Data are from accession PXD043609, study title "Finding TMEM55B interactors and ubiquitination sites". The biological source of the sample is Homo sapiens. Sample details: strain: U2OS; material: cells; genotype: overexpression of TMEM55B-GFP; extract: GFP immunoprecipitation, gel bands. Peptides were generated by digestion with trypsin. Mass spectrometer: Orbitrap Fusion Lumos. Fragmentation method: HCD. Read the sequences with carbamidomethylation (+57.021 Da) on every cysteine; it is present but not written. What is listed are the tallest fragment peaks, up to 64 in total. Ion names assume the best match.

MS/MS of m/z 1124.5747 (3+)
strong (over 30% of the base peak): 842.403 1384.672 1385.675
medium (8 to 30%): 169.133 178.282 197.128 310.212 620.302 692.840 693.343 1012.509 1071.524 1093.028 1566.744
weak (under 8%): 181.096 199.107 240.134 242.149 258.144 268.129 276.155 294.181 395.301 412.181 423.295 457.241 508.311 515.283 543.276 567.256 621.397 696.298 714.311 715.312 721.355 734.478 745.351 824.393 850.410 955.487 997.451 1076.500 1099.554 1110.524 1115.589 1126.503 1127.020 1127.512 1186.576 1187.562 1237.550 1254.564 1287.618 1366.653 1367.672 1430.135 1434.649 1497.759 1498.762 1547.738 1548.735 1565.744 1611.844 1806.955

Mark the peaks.
| m/z | ion |
|---|---|
| 276.155 | y2 |
| 745.351 | y6 |
| 842.403 | y7 |
| 955.487 | y8 |
| 1012.509 | y9 |
| 1186.576 | y11 |
| 1287.618 | y12 |
| 1384.672 | y13 |
| 692.840 | y13(2+) |
| 1497.759 | y14 |
| 1806.955 | y17 |
| 258.144 | b3 |
| 457.241 | b5 |
| 620.302 | b6 |
| 721.355 | b7 |
| 1126.503 | b10 |
| 1254.564 | b11 |
| 1565.744 | b14 |
| 824.393 | y7-H2O |
| 1366.653 | y13-H2O |
| 240.134 | b3-H2O |
| 850.410 | b8-H2O |
| 1434.649 | b13-H2O |
| 1547.738 | b14-H2O |
| 169.133 | internal PV-CO |
| 181.096 | internal PT-H2O |
| 197.128 | internal PV |
| 199.107 | internal PT |
| 242.149 | internal LQ |
| 310.212 | internal LPV |
| 423.295 | internal LPVL |
| 508.311 | internal PTLPV |
| 543.276 | internal PTSSGL |
| 567.256 | internal PPGWE |
| 621.397 | internal PTLPVL |
| 696.298 | internal PPGWEE |
| 693.343 | y13(2+) iso1 |
| 1385.675 | y13 iso1 |
| 1498.762 | y14 iso1 |
| 1548.735 | b14-H2O iso1 |

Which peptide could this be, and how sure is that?
GSLQAYTFEEQPTLPVLLPTSSGLPPGWEEK
Estimated probability: 99%

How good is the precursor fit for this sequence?
Calculation gives m/z 1124.5730, hence an error of +1.5 ppm.

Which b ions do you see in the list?
b3, b5, b6, b7, b10, b11 and b14.